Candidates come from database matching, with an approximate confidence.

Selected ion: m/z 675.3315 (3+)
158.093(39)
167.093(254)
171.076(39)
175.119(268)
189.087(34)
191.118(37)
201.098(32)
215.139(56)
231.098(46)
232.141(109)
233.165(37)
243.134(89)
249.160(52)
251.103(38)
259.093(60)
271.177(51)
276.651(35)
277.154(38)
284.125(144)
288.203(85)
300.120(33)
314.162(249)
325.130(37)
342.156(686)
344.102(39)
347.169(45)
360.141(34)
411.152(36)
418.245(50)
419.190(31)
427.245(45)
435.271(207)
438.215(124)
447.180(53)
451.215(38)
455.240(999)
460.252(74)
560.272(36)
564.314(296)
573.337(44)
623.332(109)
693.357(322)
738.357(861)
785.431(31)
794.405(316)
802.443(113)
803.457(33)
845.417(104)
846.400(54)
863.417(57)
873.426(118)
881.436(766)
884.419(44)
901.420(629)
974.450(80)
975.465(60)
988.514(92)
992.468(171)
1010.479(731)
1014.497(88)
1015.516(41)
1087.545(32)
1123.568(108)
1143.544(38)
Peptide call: [Carbamidomethyl]-HFIPADYLESTEEFIR
Estimated confidence: low
Other candidates: H[Carbamidomethyl]FIPADYLESTEEFIR - very low
Precursor neutral mass: 2022.973 Da
Identified fragments (first sequence):
mz,ion
455.240,b3
738.357,b6
881.436,y7
1010.479,y8
342.156,b2
901.420,b7
693.357,y5
794.405,y6
564.314,y4
175.119,y1
167.093,a1
314.162,a2
435.271,y3
992.468,y8-18
284.125,int. PAD
873.426,a7
623.332,b5
1123.568,y9
243.134,int. LE
1014.497,b8
288.203,y2
259.093,int. EE
215.139,int. LE-28
249.160,int. YL-28
271.177,y2-17
418.245,y3-17
231.098,int. TE
427.245,a3
171.076,int. ST-18
158.093,y1-17
1143.544,b9
451.215,b7^2
277.154,int. YL
560.272,int. PADYL
276.651,b4^2
360.141,int. TEE
189.087,int. ST

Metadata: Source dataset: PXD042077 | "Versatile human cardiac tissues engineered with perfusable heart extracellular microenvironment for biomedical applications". The sample comes from Sus scrofa domesticus. Conditions of this sample: material: decellularized heart extracellular matrix hydrogel. The protease here was trypsin. Acquired on Q Exactive HF with HCD.